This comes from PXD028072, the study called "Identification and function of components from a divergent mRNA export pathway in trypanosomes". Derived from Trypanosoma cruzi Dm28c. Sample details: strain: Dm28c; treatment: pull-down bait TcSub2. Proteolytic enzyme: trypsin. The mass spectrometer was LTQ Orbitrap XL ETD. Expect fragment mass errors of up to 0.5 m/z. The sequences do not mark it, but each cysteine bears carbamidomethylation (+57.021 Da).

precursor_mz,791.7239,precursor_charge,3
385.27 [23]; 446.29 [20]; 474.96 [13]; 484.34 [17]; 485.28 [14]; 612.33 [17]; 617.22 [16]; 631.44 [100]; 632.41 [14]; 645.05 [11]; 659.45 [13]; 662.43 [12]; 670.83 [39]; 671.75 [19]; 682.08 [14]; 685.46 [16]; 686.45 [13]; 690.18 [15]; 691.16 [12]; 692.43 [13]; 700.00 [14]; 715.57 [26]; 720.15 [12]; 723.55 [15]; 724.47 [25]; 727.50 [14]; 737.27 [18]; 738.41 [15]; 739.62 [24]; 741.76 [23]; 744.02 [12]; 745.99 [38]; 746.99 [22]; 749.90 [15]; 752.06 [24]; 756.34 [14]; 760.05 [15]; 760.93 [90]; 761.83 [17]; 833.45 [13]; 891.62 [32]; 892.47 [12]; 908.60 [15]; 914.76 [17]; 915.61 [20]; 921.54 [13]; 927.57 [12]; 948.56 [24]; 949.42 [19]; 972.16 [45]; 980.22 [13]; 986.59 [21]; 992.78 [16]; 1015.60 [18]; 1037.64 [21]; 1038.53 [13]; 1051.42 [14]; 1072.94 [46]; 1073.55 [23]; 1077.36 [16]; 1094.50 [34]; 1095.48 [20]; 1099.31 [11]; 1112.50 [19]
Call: EVAMNYKFEPSEGPYFVLPR (very strong)
PTMs: none; Chemical formula: C111H161N25O31S; Monoisotopic mass: 2372.1511 Da; Cleavages seen: 10 of 19; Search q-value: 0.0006; Source protein: Cytoskeleton-associated protein CAP5.5 (TCDM_05540, V5DES7); Organism: Trypanosoma cruzi; Order taken from the database: E1-V2, N5-Y6, K7-E9, P10-E12, P14-Y15, L18-R20
Labelled peaks: y3 = 385.27; y4 = 484.34; y5 = 631.44; y7 = 891.62; y8 = 948.56; y8(2+) = 474.96; y14(2+) = 833.45; y16(2+) = 972.16; y17(2+) = 1037.64; y18(2+) = 1072.94; b9 = 1112.50; b13(2+) = 741.76; b9-18 = 1094.50; y5 isotope = 632.41; y7 isotope = 892.47